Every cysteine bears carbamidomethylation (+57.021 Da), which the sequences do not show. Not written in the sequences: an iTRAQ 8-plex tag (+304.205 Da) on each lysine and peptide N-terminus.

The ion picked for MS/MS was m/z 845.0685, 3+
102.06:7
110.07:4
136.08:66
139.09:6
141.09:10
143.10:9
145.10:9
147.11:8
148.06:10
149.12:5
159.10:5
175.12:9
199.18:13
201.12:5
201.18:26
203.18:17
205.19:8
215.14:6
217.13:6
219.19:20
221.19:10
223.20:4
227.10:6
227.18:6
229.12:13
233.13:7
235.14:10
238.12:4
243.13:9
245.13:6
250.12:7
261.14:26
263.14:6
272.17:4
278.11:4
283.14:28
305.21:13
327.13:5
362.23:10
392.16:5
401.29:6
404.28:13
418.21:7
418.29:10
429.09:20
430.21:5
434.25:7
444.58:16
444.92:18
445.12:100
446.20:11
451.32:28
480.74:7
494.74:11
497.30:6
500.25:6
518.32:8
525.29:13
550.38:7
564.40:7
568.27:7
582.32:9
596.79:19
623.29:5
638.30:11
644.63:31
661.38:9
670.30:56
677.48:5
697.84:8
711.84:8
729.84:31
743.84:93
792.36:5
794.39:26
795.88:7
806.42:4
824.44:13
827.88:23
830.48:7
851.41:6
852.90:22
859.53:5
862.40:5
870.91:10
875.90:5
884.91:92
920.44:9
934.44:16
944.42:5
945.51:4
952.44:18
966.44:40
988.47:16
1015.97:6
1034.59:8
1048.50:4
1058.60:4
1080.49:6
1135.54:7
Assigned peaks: 148.06 = y1; 261.14 = y2; 362.23 = b1; 525.29 = b2; 582.32 = b3; 794.39 = b5; 851.41 = b6; 988.47 = b7; 494.74 = b7(2+); 1135.54 = b8; 568.27 = b8(2+); 596.79 = b9(2+); 670.30 = b10(2+); 743.84 = b11(2+); 792.36 = b12(2+); 827.88 = b13(2+); 884.91 = b14(2+); 966.44 = b15(2+); 1015.97 = b16(2+); 1080.49 = b17(2+); 243.13 = y2-18; 875.90 = b14-18(2+); 497.30 = a2; 199.18 = internal LI-28; 201.12 = internal VE-28; 217.13 = internal FP-28; 227.18 = internal LI; 229.12 = internal VE; 235.14 = internal YV-28; 245.13 = internal FP; 250.12 = internal NY-28; 263.14 = internal YV; 278.11 = internal NY; 283.14 = internal PAN; 327.13 = internal GPDG; 392.16 = internal M(ox)FP; 430.21 = internal FPAN; 446.20 = internal PANY; 102.06 = imm. E; 110.07 = imm. H; 136.08 = imm. Y; 305.21 = intact tag
Possible peptides:
- GYGPDGHFGM(ox)FPANYVELIE: 0.99
Modified residues: oxidation on M10 | Intensity explained: 51% | Backbone bonds with an ion: 18 of 19 | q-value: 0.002

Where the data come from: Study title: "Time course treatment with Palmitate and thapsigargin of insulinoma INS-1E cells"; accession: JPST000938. Sample origin: Rattus rattus. Experimental condition: material: INS-1E insulinoma cells; strain: INS-1E. The protease here was trypsin. Fragmentation: HCD; instrument: LTQ Orbitrap Velos.